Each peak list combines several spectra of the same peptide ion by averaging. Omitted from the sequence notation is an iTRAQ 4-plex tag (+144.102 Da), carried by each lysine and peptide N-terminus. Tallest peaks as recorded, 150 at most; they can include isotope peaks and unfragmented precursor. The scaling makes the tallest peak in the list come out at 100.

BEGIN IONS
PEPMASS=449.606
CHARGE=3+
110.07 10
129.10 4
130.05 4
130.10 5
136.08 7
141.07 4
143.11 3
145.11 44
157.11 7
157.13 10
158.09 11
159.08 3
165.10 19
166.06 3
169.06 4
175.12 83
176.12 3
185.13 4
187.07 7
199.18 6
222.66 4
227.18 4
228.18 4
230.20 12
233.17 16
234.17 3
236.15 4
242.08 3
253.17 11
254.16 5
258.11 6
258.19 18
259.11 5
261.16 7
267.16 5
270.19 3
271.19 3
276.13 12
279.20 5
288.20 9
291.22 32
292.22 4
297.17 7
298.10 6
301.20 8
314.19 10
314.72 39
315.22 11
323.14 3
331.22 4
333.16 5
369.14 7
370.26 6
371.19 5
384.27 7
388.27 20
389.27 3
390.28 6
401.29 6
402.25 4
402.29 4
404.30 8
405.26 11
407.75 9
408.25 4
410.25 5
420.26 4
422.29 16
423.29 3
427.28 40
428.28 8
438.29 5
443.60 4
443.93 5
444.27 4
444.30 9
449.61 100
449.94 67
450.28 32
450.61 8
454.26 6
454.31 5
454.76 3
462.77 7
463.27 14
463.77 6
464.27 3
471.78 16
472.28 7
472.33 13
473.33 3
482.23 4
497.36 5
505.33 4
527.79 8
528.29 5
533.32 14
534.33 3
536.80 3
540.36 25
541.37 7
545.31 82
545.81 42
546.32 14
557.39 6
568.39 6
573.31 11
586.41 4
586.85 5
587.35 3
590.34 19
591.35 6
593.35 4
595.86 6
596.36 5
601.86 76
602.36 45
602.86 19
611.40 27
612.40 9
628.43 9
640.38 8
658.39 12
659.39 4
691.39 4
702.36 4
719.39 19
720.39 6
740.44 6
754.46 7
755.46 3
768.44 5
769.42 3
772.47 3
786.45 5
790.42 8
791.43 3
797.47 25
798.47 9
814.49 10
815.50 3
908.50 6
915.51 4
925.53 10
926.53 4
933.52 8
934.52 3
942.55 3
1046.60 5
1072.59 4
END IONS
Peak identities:
175.12  y1 +R
331.22  y2 +R
444.30  y3 +L
222.66  y3²⁺
557.39  y4 +L
279.20  y4²⁺
628.43  y5 +A
314.72  y5²⁺
814.49  y7 +GE
407.75  y7²⁺
942.55  y8 +Q
471.78  y8²⁺
545.31  y9²⁺ +F
258.19  b1 +I
405.26  b2 +F
533.32  b3 +Q
590.34  b4 +G
719.39  b5 +E
790.42  b6 +A
586.85  b9²⁺ +LLR
157.11  y1-H2O
158.09  y1-NH3
314.19  y2-NH3
427.28  y3-NH3
540.36  y4-NH3
611.40  y5-NH3
740.44  y6-NH3
797.47  y7-NH3
925.53  y8-NH3
462.77  y8-H2O²⁺
463.27  y8-NH3²⁺
1072.59  y9-NH3
536.80  y9-NH3²⁺
573.31  b4-NH3
702.36  b5-NH3
230.20  a1
505.33  a3
691.39  a5
443.60  parent-H2O³⁺
443.93  parent-NH3³⁺
449.61  parent³⁺
157.13  int AL-CO
159.08  int GE-CO
169.06  int GE-H2O
185.13  int AL
187.07  int GE
199.18  int LL-CO
227.18  int LL
258.11  int GEA
270.19  int LR
276.13  int FQ
333.16  int FQG
371.19  int GEAL
454.31  int ALLR
145.11  cleaved tag
176.12  y1 iso1
315.22  y5²⁺ iso1
408.25  y7²⁺ iso1
428.28  y3-NH3 iso1
444.27  parent-NH3³⁺ iso1
449.94  parent³⁺ iso1
450.28  parent³⁺ iso2
450.61  parent³⁺ iso3
463.77  y8-NH3²⁺ iso1
464.27  y8-NH3²⁺ iso2
472.28  y8²⁺ iso1
534.33  b3 iso1
541.37  y4-NH3 iso1
545.81  y9²⁺ iso1
546.32  y9²⁺ iso2
587.35  b9²⁺ iso1
591.35  b4 iso1
612.40  y5-NH3 iso1
720.39  b5 iso1
791.43  b6 iso1
798.47  y7-NH3 iso1
815.50  y7 iso1
926.53  y8-NH3 iso1
Best candidate: IFQGEALLRR
Chance of being right: 99%
Molecular formula: C58[13C]3H103N18[15N]O15
Calculated mass: 1345.7952 Da
Intensity explained: 65%
Bond coverage: 9 of 9
Residues whose order the peaks leave open: none

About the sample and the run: The origin of the sample is Plasmodium falciparum. Spectra were acquired by HCD fragmentation.